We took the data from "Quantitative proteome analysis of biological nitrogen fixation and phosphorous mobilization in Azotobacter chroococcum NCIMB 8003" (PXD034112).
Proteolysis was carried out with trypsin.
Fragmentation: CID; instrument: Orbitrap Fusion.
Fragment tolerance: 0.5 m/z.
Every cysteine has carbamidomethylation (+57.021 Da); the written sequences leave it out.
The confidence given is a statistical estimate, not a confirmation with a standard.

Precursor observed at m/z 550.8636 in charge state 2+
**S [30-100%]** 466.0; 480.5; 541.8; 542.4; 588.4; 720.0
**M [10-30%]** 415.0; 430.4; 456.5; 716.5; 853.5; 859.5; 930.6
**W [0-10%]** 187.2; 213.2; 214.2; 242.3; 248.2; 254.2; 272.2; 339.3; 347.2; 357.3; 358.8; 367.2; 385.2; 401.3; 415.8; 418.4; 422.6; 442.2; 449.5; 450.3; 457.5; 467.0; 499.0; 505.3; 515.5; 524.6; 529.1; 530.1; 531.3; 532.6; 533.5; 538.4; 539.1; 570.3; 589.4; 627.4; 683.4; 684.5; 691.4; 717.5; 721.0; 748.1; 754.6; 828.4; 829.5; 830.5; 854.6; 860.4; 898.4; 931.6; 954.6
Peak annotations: 248.2 (y2); 254.2 (b3-H2O); 272.2 (b3); 347.2 (y3); 357.3 (a4); 358.8 (y7²⁺); 367.2 (b4-H2O); 385.2 (b4); 401.3 (y4-NH3); 466.0 (y9²⁺); 531.3 (y5); 541.8 (precursor-H2O²⁺); 588.4 (y6); 589.4 (y6 13C); 683.4 (b7); 684.5 (b7 13C); 716.5 (y7); 717.5 (y7 13C); 754.6 (b8); 829.5 (y8); 830.5 (y8 13C); 853.5 (b9); 854.6 (b9 13C); 930.6 (y9); 931.6 (y9 13C); 954.6 (b10)
Peptide call: AVTLKGIAVTK
P(correct): 99%
Chemical formula: C50H93N13O14
Intensity explained: 51%
Bonds covered: 9 of 10
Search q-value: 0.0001
Precursor neutral mass: 1099.713 Da
Order taken from the database: A1-V2